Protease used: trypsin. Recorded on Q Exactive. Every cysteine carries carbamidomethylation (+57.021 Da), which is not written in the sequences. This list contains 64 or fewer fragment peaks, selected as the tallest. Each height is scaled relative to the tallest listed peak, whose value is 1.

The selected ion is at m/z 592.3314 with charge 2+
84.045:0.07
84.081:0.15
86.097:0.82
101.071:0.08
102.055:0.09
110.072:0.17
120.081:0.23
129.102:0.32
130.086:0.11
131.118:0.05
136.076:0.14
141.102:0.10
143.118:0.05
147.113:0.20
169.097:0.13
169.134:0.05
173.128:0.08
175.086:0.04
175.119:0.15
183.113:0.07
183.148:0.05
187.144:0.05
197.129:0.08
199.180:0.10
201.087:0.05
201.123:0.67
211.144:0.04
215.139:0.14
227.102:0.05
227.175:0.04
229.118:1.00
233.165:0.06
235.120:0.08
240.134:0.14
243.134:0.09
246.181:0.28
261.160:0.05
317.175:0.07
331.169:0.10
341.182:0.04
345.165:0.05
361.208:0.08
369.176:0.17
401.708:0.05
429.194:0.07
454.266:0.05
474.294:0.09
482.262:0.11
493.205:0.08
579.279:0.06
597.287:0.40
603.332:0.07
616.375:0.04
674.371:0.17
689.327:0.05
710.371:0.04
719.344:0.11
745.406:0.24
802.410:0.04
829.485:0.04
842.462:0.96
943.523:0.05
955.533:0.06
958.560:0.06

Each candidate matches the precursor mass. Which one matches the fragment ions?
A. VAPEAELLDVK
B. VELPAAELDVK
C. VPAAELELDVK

Candidate B, VELPAAELDVK.

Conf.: very high, 99%
Peak annotations: [(147.113, "y1 +K"), (246.181, "y2 +V"), (361.208, "y3 +D"), (474.294, "y4 +L"), (603.332, "y5 +E"), (674.371, "y6 +A"), (745.406, "y7 +A"), (842.462, "y8 +P"), (229.118, "b2 +VE"), (710.371, "b7"), (129.102, "y1-H2O"), (130.086, "y1-NH3"), (201.123, "a2"), (141.102, "internal PA-CO"), (169.097, "internal PA"), (183.148, "internal LP-CO"), (201.087, "internal AE"), (211.144, "internal LP"), (215.139, "internal EL-CO"), (240.134, "internal PAA"), (243.134, "internal EL"), (369.176, "internal PAAE"), (429.194, "internal AELD"), (482.262, "internal PAAEL"), (597.287, "internal PAAELD"), (84.045, "imm E-H2O"), (84.081, "imm K-NH3"), (86.097, "imm L/I"), (102.055, "imm E")]